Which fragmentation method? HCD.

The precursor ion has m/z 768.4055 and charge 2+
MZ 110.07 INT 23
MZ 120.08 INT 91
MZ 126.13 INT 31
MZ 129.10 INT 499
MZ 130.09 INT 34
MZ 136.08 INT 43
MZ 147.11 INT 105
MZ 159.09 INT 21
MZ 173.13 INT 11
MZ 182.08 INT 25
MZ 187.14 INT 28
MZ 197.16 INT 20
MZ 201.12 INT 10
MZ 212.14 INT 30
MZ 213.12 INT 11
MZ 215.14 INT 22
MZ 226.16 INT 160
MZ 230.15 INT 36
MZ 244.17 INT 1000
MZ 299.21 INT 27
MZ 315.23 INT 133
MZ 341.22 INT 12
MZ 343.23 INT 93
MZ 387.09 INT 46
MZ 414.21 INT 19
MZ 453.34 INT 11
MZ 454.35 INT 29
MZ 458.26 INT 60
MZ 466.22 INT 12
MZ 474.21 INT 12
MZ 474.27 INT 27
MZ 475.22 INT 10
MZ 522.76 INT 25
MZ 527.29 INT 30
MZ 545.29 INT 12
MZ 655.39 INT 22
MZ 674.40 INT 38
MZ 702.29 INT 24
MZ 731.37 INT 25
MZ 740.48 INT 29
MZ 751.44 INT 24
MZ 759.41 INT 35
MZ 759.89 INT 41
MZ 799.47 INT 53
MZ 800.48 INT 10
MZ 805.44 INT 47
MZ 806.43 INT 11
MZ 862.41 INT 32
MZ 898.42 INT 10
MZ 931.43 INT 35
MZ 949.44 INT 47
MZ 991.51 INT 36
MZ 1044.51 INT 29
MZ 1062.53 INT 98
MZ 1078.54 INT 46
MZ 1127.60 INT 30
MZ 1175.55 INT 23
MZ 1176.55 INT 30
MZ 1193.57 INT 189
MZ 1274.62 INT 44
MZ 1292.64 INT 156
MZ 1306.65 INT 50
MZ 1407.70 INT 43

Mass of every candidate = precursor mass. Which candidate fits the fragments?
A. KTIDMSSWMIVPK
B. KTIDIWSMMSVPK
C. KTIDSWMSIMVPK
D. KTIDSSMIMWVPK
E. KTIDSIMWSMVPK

KTIDSWMSIMVPK, choice C. Looking at matched b and y ions, we get 12 for A, 10 for B, 20 for C, 12 for D and 14 for E.

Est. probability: 99%
Labelled peaks: 129.10 (y1-18) | 130.09 (y1-17) | 147.11 (y1) | 159.09 (imm(W)) | 173.13 (int(SI-28)) | 187.14 (int(TI-28)) | 201.12 (int(SI)) | 212.14 (b2-18) | 213.12 (b2-17) | 215.14 (int(TI)) | 226.16 (y2-18) | 230.15 (b2) | 244.17 (y2) | 343.23 (b3) | 458.26 (b4) | 466.22 (b8-18^2+) | 474.27 (y4) | 475.22 (b8^2+) | 522.76 (b9-18^2+) | 545.29 (b5) | 674.40 (y6) | 731.37 (b6) | 759.41 (parent-18^2+) | 759.89 (parent-17^2+) | 805.44 (y7) | 862.41 (b7) | 931.43 (b8-18) | 949.44 (b8) | 991.51 (y8) | 1044.51 (b9-18) | 1062.53 (b9) | 1078.54 (y9) | 1175.55 (b10-18) | 1176.55 (b10-17) | 1193.57 (b10) | 1274.62 (b11-18) | 1292.64 (b11) | 1306.65 (y11) | 1407.70 (y12)